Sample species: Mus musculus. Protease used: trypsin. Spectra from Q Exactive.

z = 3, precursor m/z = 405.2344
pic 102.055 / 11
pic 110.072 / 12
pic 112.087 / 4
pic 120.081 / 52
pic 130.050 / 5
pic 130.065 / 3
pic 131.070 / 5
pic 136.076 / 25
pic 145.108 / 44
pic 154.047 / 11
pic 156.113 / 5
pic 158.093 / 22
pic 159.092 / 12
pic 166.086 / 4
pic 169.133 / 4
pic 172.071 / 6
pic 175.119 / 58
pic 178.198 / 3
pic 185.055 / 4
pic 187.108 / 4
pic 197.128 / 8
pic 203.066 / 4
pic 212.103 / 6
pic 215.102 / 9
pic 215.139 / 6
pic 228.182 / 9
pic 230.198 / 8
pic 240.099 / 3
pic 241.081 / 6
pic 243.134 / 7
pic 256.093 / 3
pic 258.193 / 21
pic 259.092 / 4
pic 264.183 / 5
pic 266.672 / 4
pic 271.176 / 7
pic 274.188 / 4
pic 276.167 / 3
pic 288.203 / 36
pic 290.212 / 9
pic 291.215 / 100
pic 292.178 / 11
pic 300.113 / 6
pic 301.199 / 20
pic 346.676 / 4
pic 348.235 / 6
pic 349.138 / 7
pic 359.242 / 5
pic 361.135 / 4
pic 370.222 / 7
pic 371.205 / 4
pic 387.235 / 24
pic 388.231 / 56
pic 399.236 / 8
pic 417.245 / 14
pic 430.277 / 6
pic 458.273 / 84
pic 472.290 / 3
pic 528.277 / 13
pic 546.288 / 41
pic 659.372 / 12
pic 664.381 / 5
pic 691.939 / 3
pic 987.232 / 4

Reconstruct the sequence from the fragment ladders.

The precursor appears at m/z 405.2344 with charge 3+; its neutral mass is 1212.681 Da.

Start at 19.018 (water plus a proton) and follow the y series from the C-terminus:
y1 175.119: +156.101 = R
y2 288.203: +113.084 = L/I
y3 417.245: +129.042 = E
y4 546.288: +129.043 = E
y5 659.372: +113.084 = L/I
Delta mass, final y ion to intact peptide (MH+): 554.32 = a gap of unknown composition

b series, N-terminal residue first, counted from a proton (1.007):
b1 258.193: +257.186 = L/I with the terminal +144.10
b2 387.235: +129.042 = E
b3 458.273: +71.038 = A

b 458.273 plus y 659.372 differs from the neutral mass plus two protons by 97.05 = P

Record: peptide [+144.1021]-LEAPLEELR, matched; mass 1212.684 Da, calculated. The mass differences alone cannot distinguish L from I.

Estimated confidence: 99%
Fragment annotation:
175.119	y1
288.203	y2
417.245	y3
546.288	y4
659.372	y5
258.193	b1
387.235	b2
458.273	b3
158.093	y1-17
271.176	y2-17
528.277	y4-18
230.198	a1
359.242	a2
430.277	a3
399.236	precursor-18^3+
102.055	imm. E
112.087	imm. R-17
145.108	tag ion